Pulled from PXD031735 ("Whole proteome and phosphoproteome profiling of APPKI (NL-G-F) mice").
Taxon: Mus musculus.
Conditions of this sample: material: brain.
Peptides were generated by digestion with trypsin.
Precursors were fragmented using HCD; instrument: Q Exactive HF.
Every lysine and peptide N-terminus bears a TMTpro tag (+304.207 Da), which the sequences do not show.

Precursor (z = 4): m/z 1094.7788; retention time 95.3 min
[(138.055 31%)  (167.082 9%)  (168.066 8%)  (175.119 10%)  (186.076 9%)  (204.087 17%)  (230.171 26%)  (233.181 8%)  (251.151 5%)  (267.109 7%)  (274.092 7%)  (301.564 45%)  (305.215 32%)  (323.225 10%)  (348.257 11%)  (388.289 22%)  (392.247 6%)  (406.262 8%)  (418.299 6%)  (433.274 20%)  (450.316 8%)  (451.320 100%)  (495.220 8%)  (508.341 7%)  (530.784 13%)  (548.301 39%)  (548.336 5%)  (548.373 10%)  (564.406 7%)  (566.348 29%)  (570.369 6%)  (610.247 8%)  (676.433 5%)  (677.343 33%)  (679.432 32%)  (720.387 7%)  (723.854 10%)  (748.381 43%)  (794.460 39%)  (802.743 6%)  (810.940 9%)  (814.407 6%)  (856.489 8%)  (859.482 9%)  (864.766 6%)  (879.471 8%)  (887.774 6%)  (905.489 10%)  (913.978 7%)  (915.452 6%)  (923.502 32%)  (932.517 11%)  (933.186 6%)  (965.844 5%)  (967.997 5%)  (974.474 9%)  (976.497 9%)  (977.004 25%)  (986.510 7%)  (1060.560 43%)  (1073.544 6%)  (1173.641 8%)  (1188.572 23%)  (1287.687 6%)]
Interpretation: QDEAPEVDKHS[Phospho]GS[Phospho]PENLGESTLNIHEDLDK, tentative; else QDEAPEVDKHSGS[Phospho]PENLGES[Phospho]TLNIHEDLDK, speculative; else QDEAPEVDKHS[Phospho]GSPENLGES[Phospho]TLNIHEDLDK, speculative; else QDEAPEVDKHSGS[Phospho]PENLGEST[Phospho]LNIHEDLDK, speculative
These differ only in where the modification sits.
Protein match: Nuclear receptor coactivator 7 (Ncoa7, Q6DFV7); Position in protein: 488-517; Taxon: Mus musculus; Precursor neutral mass: 4375.086 Da
Peak labels (best match): int IH = 251.15; int HE = 267.11; tag ion = 305.22; b1 = 433.27; y1 = 451.32; int IHED = 495.22; y6 2+ = 530.78; b2 = 548.30; y2-H2O = 548.34; y2 = 566.35; int KH = 570.37; b3 = 677.34; y3 = 679.43; a4 = 720.39; b4 = 748.38; y4 = 794.46; b9 2+ = 810.94; b10 2+ = 879.47; y5-H2O = 905.49; b11-H3PO4 2+ = 913.98; y5 = 923.50; b6 = 974.47; y6 = 1060.56; b7 = 1073.54; y7 = 1173.64; b8 = 1188.57; y8 = 1287.69